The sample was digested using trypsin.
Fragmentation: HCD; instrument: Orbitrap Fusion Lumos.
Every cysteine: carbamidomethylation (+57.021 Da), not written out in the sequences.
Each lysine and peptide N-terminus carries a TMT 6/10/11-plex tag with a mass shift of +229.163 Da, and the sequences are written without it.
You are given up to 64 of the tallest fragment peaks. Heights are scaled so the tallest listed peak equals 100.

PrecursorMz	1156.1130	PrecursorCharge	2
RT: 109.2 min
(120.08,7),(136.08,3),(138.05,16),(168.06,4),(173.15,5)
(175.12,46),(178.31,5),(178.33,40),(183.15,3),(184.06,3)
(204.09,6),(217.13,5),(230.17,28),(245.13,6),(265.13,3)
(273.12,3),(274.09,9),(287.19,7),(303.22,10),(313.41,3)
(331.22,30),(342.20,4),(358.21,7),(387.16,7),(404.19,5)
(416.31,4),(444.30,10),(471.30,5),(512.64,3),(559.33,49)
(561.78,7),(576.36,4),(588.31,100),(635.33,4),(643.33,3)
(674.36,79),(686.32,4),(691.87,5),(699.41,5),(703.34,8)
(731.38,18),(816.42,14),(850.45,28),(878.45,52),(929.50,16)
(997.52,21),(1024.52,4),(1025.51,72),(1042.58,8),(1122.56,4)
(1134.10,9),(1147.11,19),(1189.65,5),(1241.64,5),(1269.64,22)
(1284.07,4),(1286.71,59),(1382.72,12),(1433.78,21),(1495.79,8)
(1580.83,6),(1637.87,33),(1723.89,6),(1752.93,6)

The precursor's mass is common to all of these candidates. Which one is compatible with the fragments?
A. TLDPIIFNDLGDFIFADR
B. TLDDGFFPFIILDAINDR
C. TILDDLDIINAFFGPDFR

The answer is B. Matched b and y ion counts: 5 for A, 24 for B and 3 for C.

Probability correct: 99%
What each peak is: imm(F) at 120.08, y1 at 175.12, int. FP-CO at 217.13, whole tag at 230.17, int. FP at 245.13, y2-NH3 at 273.12, a1 at 303.22, b1 at 331.22, int. ILD at 342.20, int. PFI at 358.21, y3-NH3 at 387.16, y3 at 404.19, a2 at 416.31, b2 at 444.30, int. PFII at 471.30, b3 at 559.33, y5 at 588.31, b4 at 674.36, y6-NH3 at 686.32, int. PFIILD at 699.41, y6 at 703.34, b5 at 731.38, y7 at 816.42, a6 at 850.45, b6 at 878.45, y8 at 929.50, a7 at 997.52, b7 at 1025.51, y9 at 1042.58, b8 at 1122.56, precursor-H2O^2+ at 1147.11, y10 at 1189.65, a9 at 1241.64, b9 at 1269.64, y11 at 1286.71, b10 at 1382.72, y12 at 1433.78, b11 at 1495.79, y13 at 1580.83, y14 at 1637.87, b13 at 1723.89